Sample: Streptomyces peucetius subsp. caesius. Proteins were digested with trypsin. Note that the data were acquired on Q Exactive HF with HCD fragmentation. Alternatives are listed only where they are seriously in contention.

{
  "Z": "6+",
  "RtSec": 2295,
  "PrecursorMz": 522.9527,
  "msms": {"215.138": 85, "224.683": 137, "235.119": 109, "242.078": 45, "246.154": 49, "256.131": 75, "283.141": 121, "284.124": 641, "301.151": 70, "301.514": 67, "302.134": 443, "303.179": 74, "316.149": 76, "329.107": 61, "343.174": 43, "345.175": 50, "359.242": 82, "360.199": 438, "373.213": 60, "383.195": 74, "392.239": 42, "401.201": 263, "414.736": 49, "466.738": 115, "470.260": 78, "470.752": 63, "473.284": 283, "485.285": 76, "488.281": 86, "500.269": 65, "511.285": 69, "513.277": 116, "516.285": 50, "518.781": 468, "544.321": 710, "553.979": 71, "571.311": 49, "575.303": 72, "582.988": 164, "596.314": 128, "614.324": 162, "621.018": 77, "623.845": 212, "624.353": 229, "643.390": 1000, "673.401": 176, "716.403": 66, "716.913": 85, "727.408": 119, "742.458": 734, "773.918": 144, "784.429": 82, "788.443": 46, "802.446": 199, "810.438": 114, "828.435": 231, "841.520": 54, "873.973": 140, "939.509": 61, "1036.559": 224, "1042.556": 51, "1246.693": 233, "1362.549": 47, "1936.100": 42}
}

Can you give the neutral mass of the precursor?
Take the m/z, subtract 1.00728, multiply what remains by 6, and you get 3131.673 Da.

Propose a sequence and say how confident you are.
TINRLETVDSGSISIDGKPLPHEGKELAR (prob. 99%)

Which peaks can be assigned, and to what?
| m/z | ion |
|---|---|
| 215.138 | b2 |
| 246.154 | y2 |
| 284.124 | int. VDS-H2O |
| 301.151 | int. DGK |
| 302.134 | int. VDS |
| 316.149 | int. TVD |
| 345.175 | int. SGSI |
| 359.242 | y3 |
| 414.736 | b7++ |
| 470.260 | y8++ |
| 485.285 | b4 |
| 488.281 | y4 |
| 513.277 | b9-NH3++ |
| 516.285 | y14+++ |
| 518.781 | y9++ |
| 553.979 | y15+++ |
| 582.988 | y16+++ |
| 623.845 | y11++ |
| 673.401 | y6 |
| 716.403 | y13++ |
| 727.408 | b6 |
| 773.918 | y14++ |
| 784.429 | y7-H2O |
| 802.446 | y7 |
| 810.438 | b7-H2O |
| 873.973 | y16++ |
| 939.509 | y8 |
| 1036.559 | y9 |
| 1042.556 | b9 |
| 1246.693 | y11 |

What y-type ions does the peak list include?
y2, y3, y4, y6, y7, y8, y9, y11, y13, y14, y15 and y16.

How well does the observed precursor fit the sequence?
The calculated m/z is 522.9502, so the error is +4.8 ppm.

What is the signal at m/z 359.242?
The annotation at m/z 359.242 is y3, which stands for the last 3 residues (LAR), charge 1+.

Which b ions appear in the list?
b2, b4, b6, b7 and b9.